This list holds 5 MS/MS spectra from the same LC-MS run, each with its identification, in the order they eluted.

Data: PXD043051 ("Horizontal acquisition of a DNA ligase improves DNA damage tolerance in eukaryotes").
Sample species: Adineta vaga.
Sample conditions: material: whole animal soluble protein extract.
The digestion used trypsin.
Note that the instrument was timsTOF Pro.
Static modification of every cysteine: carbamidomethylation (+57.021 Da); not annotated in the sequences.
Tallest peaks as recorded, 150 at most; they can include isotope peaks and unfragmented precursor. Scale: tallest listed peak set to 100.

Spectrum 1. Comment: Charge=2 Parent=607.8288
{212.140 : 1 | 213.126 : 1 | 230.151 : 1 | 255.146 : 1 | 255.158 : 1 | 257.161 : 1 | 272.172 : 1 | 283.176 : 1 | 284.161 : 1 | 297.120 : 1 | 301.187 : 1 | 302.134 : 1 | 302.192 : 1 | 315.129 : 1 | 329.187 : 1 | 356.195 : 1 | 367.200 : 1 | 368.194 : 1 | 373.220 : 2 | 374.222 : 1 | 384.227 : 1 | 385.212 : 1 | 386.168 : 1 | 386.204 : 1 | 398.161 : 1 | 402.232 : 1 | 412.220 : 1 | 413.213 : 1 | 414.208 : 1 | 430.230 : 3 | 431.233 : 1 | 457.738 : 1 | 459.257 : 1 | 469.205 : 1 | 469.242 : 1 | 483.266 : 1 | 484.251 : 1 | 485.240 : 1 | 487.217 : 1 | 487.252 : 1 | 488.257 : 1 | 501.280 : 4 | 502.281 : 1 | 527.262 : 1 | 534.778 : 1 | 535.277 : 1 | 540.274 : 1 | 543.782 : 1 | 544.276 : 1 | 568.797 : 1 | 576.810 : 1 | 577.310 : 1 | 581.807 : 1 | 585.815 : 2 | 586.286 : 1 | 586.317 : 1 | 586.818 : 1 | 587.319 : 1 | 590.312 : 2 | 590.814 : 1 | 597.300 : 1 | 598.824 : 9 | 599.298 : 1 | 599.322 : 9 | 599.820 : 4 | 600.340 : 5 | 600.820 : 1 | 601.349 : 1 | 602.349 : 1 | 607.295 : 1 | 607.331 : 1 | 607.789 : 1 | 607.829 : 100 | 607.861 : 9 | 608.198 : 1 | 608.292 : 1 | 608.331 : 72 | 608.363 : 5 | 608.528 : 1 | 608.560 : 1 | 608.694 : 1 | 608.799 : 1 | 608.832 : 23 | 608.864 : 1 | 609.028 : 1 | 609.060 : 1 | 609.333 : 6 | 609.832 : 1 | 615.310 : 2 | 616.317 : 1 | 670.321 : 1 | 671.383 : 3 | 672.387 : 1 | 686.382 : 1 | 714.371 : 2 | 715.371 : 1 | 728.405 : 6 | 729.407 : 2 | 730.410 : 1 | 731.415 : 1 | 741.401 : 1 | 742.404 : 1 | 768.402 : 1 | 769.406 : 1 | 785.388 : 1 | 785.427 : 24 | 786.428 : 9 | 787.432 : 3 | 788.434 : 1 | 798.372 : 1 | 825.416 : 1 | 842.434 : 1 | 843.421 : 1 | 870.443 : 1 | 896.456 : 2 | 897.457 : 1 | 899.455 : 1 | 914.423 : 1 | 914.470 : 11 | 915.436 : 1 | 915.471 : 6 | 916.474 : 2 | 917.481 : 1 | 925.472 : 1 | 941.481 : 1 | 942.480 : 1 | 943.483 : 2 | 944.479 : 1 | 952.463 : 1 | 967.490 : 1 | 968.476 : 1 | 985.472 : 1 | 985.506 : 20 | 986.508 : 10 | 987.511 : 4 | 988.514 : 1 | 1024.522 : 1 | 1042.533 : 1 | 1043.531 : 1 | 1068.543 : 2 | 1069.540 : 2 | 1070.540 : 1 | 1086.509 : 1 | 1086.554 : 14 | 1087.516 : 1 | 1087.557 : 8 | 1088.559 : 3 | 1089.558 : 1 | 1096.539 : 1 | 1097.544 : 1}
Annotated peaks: 212.140 = b2-18 | 213.126 = b2-17 | 230.151 = b2 | 255.146 = y2-17 | 272.172 = y2 | 283.176 = b3-18 | 284.161 = b3-17 | 301.187 = b3 | 302.134 = int. TAE | 315.129 = int. AEGG | 356.195 = y3-17 | 373.220 = y3 | 374.222 = y3 isotope | 402.232 = a4 | 412.220 = b4-18 | 413.213 = b9-17^2 | 430.230 = b4 | 431.233 = b4 isotope | 457.738 = y9^2 | 459.257 = a5 | 469.242 = b5-18 | 483.266 = y4-18 | 484.251 = y4-17 | 487.252 = b5 | 488.257 = b5 isotope | 501.280 = y4 | 502.281 = y4 isotope | 534.778 = y11-18^2 | 543.782 = y11^2 | 544.276 = b6 | 587.319 = a7 | 597.300 = b7-18 | 598.824 = prec-18^2 | 599.322 = prec-18^2 isotope | 599.820 = prec-18^2 2nd isotope | 607.829 = prec^2 | 615.310 = b7 | 616.317 = b7 isotope | 671.383 = y6 | 672.387 = y6 isotope | 728.405 = y7 | 729.407 = y7 isotope | 730.410 = y7 2nd isotope | 731.415 = y7 3rd isotope | 768.402 = y8-17 | 785.427 = y8 | 786.428 = y8 isotope | 787.432 = y8 2nd isotope | 788.434 = y8 3rd isotope | 825.416 = b9-17 | 842.434 = b9 | 896.456 = y9-18 | 897.457 = y9-18 isotope | 914.470 = y9 | 915.471 = y9 isotope | 916.474 = y9 2nd isotope | 917.481 = y9 3rd isotope | 925.472 = b10-18 | 943.483 = b10 | 944.479 = b10 isotope | 967.490 = y10-18 | 968.476 = y10-17 | 985.506 = y10 | 986.508 = y10 isotope | 987.511 = y10 2nd isotope | 988.514 = y10 3rd isotope | 1068.543 = y11-18 | 1069.540 = y11-18 isotope | 1070.540 = y11-18 2nd isotope | 1086.554 = y11 | 1087.557 = y11 isotope | 1088.559 = y11 2nd isotope | 1089.558 = y11 3rd isotope
Peptide matches:
- KTAEGGAVQTPR | 99%
Modified residues: none
Monoisotopic mass: 1213.6415 Da
Bonds covered: 10 of 11
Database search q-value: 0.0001
Neutral mass: 1213.643 Da
Order not fixed by the main ion series: P11-R12

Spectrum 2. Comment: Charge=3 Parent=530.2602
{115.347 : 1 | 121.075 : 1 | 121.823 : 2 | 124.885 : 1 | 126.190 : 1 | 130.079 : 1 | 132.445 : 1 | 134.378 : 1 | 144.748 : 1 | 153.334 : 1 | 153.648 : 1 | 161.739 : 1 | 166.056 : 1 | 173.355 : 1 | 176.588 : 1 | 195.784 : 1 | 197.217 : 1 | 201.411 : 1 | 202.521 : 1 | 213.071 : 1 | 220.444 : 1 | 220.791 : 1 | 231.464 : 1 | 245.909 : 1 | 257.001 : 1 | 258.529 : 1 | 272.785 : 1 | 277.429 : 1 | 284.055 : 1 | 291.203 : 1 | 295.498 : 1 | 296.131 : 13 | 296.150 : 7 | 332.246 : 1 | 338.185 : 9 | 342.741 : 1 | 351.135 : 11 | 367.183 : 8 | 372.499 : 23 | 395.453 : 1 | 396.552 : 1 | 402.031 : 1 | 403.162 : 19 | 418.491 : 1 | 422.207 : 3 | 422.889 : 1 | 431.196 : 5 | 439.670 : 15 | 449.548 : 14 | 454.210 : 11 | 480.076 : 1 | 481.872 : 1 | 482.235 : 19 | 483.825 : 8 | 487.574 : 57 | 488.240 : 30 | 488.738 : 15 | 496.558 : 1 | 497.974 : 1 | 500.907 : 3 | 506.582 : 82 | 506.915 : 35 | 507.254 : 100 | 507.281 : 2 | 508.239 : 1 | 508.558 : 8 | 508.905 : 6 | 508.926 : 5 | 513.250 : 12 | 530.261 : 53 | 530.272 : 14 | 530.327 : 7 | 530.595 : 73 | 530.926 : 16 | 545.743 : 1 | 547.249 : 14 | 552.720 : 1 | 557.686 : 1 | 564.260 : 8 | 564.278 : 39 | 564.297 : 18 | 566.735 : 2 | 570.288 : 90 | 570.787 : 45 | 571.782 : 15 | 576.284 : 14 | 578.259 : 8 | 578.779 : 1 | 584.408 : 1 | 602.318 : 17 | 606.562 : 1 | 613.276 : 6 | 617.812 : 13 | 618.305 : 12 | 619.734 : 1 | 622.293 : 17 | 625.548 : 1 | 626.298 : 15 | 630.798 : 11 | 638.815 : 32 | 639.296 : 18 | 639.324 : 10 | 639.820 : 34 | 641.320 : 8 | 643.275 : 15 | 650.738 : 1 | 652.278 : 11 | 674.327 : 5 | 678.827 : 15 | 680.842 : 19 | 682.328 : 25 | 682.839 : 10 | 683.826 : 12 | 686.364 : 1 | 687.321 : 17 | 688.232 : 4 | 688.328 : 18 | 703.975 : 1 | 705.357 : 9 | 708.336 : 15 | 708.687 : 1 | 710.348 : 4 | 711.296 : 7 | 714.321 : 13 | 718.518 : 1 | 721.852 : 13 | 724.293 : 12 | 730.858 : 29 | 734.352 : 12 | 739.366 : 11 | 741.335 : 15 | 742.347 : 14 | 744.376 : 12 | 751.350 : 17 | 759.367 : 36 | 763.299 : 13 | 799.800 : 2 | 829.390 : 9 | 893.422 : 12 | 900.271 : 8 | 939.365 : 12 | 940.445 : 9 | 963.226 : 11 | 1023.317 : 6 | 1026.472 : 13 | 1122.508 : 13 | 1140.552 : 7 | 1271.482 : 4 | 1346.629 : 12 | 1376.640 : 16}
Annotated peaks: 338.185 = y2 | 487.574 = y11^3 | 506.582 = y12^3 | 506.915 = y12^3 isotope | 513.250 = b9^2 | 530.261 = prec^3 | 530.595 = prec^3 isotope | 530.926 = prec^3 2nd isotope | 547.249 = y4-17 | 564.278 = y4 | 570.288 = y8^2 | 570.787 = y8^2 isotope | 613.276 = int. PSHQY | 626.298 = b11^2 | 638.815 = y9^2 | 682.328 = y10^2 | 721.852 = y11-18^2 | 730.858 = y11^2 | 741.335 = b7 | 759.367 = y12^2 | 1346.629 = y10-17
Peptide matches:
- AGPSHQYQRPEYR | 99%
Modified residues: none
Monoisotopic mass: 1587.7542 Da
Bonds covered: 8 of 12
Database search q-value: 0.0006
Neutral mass: 1587.759 Da
Order not fixed by the main ion series: Q6-Y7, Q8-R9, P10-E11, Y12-R13

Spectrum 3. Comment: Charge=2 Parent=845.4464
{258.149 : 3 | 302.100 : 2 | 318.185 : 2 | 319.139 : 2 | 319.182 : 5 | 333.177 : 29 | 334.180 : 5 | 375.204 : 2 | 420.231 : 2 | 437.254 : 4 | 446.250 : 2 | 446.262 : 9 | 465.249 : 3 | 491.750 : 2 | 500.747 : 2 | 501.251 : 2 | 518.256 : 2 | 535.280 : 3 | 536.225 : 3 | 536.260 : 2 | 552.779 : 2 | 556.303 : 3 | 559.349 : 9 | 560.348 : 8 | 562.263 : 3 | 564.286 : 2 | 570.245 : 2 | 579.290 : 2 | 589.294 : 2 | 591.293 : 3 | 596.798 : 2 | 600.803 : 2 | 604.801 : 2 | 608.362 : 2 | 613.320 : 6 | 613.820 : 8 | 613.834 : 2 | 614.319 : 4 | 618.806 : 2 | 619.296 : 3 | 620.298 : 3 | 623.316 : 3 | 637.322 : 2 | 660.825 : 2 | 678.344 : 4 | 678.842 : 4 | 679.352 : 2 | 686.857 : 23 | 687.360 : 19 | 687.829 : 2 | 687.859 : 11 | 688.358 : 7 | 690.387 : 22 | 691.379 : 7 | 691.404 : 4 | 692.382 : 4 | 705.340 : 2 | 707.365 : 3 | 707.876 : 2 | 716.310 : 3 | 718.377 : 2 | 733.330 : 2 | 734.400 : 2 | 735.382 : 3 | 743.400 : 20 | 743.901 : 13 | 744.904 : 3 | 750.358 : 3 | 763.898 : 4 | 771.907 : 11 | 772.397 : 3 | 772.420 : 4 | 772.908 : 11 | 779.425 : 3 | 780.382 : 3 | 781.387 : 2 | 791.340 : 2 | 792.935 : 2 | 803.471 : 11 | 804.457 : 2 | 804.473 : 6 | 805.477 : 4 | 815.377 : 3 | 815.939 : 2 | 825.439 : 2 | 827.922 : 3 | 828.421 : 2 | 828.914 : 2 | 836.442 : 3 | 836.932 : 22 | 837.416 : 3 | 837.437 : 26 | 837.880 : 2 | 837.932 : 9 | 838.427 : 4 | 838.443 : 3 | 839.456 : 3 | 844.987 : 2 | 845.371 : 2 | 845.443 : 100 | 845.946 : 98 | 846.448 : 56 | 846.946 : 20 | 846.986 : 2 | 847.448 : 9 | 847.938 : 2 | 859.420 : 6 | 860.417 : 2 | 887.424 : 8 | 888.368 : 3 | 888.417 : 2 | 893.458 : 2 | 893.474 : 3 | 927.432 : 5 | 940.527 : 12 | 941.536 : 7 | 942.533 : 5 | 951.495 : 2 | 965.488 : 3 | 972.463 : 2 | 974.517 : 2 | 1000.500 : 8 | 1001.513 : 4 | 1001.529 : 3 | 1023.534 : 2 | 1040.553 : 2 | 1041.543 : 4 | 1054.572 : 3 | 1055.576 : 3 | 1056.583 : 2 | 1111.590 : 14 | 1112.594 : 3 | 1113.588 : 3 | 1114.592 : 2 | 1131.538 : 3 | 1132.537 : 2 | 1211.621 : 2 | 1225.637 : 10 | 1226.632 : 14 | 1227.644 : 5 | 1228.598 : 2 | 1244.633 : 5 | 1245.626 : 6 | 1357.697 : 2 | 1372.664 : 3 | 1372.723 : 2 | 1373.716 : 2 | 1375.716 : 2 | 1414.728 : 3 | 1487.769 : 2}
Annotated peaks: 258.149 = y2-18 | 318.185 = b3 | 319.139 = int. FNG | 333.177 = y3 | 334.180 = y3 isotope | 375.204 = int. IFN | 437.254 = a4 | 446.262 = y4 | 465.249 = b4 | 491.750 = b9-18^2 | 500.747 = b9^2 | 501.251 = b9^2 isotope | 556.303 = y10^2 | 559.349 = y5 | 562.263 = b5-17 | 579.290 = b5 | 604.801 = y11-17^2 | 613.320 = y11^2 | 613.820 = b11-18^2 | 614.319 = b11-18^2 isotope | 619.296 = b6-17 | 678.344 = y12-17^2 | 678.842 = y12-17^2 isotope | 686.857 = y12^2 | 687.360 = y12^2 isotope | 687.859 = y12^2 2nd isotope | 688.358 = y12^2 3rd isotope | 690.387 = y6 | 707.876 = b13^2 | 733.330 = b7-17 | 734.400 = y13-18^2 | 743.400 = y13^2 | 743.901 = y13^2 isotope | 750.358 = b7 | 771.907 = y14^2 | 772.397 = b14^2 | 803.471 = y7 | 804.473 = y7 isotope | 805.477 = y7 2nd isotope | 836.442 = prec-18^2 | 836.932 = prec-17^2 | 837.437 = prec-17^2 isotope | 837.932 = prec-17^2 2nd isotope | 838.427 = prec-17^2 3rd isotope | 845.443 = prec^2 | 845.946 = prec^2 isotope | 846.448 = prec^2 2nd isotope | 846.946 = prec^2 3rd isotope | 859.420 = a8 | 860.417 = a8 isotope | 887.424 = b8 | 940.527 = y8 | 941.536 = y8 isotope | 942.533 = y8 2nd isotope | 1000.500 = b9 | 1054.572 = y9 | 1055.576 = y9 isotope | 1056.583 = y9 2nd isotope | 1111.590 = y10 | 1112.594 = y10 isotope | 1113.588 = y10 2nd isotope | 1114.592 = y10 3rd isotope | 1131.538 = b10 | 1132.537 = b10 isotope | 1225.637 = y11 | 1226.632 = b11-18 | 1227.644 = b11-18 isotope | 1244.633 = b11 | 1245.626 = b11 isotope | 1357.697 = b12 | 1372.723 = y12 | 1373.716 = y12 isotope | 1414.728 = b13
Peptide matches:
- FGIFNGNHIMLIGEK | 99%
Modified residues: none
Monoisotopic mass: 1688.8708 Da
Bonds covered: 14 of 14
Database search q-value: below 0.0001
Neutral mass: 1688.878 Da
Order not fixed by the main ion series: none

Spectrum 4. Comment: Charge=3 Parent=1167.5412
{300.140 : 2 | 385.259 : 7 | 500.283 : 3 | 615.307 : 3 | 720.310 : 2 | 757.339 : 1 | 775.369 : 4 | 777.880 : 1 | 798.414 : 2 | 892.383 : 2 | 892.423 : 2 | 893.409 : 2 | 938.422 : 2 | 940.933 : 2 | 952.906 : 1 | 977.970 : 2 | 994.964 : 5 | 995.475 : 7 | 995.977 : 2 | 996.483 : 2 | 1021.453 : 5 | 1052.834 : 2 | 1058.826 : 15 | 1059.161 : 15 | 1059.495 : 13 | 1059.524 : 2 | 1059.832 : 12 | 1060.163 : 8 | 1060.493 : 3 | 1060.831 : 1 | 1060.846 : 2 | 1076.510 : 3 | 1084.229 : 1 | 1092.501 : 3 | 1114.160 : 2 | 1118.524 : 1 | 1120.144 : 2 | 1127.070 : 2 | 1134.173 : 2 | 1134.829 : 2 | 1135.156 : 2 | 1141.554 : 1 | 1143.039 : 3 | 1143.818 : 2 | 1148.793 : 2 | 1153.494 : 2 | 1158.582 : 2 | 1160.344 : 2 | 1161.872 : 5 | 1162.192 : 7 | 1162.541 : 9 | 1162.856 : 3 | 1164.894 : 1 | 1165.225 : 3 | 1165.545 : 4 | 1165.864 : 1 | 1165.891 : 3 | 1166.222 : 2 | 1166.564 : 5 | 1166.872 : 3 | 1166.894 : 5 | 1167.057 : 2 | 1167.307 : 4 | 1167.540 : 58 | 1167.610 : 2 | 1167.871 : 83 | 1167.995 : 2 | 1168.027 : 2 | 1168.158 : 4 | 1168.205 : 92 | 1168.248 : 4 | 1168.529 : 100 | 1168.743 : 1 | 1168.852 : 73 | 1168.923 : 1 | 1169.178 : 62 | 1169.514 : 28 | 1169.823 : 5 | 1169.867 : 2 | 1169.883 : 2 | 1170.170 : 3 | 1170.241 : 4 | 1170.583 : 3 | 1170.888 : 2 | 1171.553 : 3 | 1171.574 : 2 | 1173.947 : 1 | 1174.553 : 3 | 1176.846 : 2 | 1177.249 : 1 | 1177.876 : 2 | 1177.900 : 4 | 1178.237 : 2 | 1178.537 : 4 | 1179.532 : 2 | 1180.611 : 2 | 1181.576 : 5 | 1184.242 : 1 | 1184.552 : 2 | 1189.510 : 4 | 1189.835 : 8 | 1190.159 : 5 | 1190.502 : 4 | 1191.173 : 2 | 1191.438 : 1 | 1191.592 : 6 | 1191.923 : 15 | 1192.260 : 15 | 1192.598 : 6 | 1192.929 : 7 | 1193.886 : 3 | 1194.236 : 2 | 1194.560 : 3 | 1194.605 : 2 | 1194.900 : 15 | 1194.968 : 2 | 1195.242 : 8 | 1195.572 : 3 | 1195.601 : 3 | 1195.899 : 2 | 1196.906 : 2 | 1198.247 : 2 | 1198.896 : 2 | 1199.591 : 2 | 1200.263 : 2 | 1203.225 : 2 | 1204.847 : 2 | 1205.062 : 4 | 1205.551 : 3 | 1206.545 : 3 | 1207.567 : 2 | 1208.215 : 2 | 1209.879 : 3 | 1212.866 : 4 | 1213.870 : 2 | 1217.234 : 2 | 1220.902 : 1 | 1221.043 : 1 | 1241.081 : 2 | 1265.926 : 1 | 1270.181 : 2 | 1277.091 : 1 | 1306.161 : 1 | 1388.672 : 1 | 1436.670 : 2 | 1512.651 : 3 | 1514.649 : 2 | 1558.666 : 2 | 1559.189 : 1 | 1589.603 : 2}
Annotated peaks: 385.259 = y3 | 500.283 = y4 | 615.307 = y5 | 892.423 = y7 | 938.422 = b16^2 | 994.964 = b17^2 | 995.475 = b17^2 isotope | 995.977 = b17^2 2nd isotope | 996.483 = b17^2 3rd isotope | 1021.453 = y8 | 1058.826 = y27^3 | 1059.161 = y27^3 isotope | 1059.495 = y27^3 2nd isotope | 1059.832 = y27^3 3rd isotope | 1076.510 = b18^2 | 1092.501 = y9 | 1118.524 = y18-17^2 | 1161.872 = prec-17^3 | 1205.062 = b20^2 | 1221.043 = y20^2 | 1512.651 = y12 | 1558.666 = b26^2
Peptide matches:
- YYPPSTTIHGMEEQQLIYEQAENYDDPLR | 90%
Modified residues: none
Monoisotopic mass: 3499.5878 Da
Bonds covered: 11 of 28
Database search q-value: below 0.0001
Neutral mass: 3499.602 Da
Order not fixed by the main ion series: P3-H9, G10-L16, E19-Q20, N23-Y24, P27-R29

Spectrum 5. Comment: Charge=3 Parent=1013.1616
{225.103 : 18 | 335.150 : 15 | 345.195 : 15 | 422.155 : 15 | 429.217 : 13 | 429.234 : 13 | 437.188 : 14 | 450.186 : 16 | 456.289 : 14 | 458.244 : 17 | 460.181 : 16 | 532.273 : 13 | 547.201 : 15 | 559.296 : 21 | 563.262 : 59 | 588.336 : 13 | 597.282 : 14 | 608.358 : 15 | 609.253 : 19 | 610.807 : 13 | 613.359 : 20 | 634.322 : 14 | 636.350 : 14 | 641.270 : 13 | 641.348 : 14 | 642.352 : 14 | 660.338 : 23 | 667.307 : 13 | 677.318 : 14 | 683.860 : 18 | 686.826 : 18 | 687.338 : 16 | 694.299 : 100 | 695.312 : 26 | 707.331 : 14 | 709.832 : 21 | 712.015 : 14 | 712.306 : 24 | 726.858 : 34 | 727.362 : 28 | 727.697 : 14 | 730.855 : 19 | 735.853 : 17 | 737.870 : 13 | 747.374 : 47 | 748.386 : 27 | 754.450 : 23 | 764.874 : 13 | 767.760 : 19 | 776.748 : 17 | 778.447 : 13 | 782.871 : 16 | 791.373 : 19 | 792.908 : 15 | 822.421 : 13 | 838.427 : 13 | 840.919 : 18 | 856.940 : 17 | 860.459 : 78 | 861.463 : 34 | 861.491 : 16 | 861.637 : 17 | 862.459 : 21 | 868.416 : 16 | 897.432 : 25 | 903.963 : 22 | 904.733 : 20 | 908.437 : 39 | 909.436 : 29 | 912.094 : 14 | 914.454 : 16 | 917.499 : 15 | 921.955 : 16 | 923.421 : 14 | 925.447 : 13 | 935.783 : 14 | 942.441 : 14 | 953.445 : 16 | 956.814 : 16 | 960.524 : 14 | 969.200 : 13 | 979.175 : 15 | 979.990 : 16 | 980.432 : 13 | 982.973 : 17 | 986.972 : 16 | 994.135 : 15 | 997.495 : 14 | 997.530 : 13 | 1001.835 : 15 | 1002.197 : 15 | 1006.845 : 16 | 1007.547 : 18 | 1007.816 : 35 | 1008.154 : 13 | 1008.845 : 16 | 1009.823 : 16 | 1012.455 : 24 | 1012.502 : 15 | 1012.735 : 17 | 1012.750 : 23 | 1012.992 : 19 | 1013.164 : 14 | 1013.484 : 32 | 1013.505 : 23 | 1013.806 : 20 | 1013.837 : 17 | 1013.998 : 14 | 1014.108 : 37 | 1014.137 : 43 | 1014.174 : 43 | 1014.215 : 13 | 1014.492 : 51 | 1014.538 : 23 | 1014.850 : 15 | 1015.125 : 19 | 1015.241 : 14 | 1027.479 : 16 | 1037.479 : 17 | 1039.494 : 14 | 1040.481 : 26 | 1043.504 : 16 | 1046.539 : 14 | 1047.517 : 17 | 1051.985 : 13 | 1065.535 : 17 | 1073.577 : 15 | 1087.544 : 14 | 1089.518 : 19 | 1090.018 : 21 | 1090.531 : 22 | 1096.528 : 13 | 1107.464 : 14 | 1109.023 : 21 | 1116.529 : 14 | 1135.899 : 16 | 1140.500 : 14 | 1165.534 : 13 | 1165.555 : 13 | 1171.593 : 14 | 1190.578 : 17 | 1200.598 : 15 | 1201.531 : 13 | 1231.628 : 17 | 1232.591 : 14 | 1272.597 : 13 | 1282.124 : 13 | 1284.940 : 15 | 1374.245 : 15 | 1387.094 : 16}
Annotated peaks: 458.244 = y3 | 559.296 = y4 | 660.338 = y5 | 747.374 = y6 | 754.450 = b8 | 782.871 = b14^2 | 860.459 = y7 | 861.463 = y7 isotope | 862.459 = y7 2nd isotope | 897.432 = b9-17 | 903.963 = y16^2 | 923.421 = b17-18^2 | 982.973 = b18^2 | 1013.164 = prec^3 | 1013.505 = prec^3 isotope | 1013.837 = prec^3 2nd isotope | 1073.577 = y9 | 1089.518 = b20^2 | 1090.018 = b20^2 isotope | 1282.124 = b24-17^2
Peptide matches:
- KLVVGGEACMWGEFIDATNVISTTWPR | 90%
Modified residues: only the fixed ones
Monoisotopic mass: 3036.4837 Da
Bonds covered: 9 of 26
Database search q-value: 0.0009
Neutral mass: 3036.463 Da
Order not fixed by the main ion series: K1-A8, C9-W11, G12-F14, I15-T18, N19-V20, W25-R27
Looks chimeric with: VELEGIIYADNQNVVELWEIDVYCR, 3+, precursor 1013.82. Ions: 335.150 = y2 | 597.282 = y4 | 641.348 = b6 | 712.306 = y5 | 917.499 = b8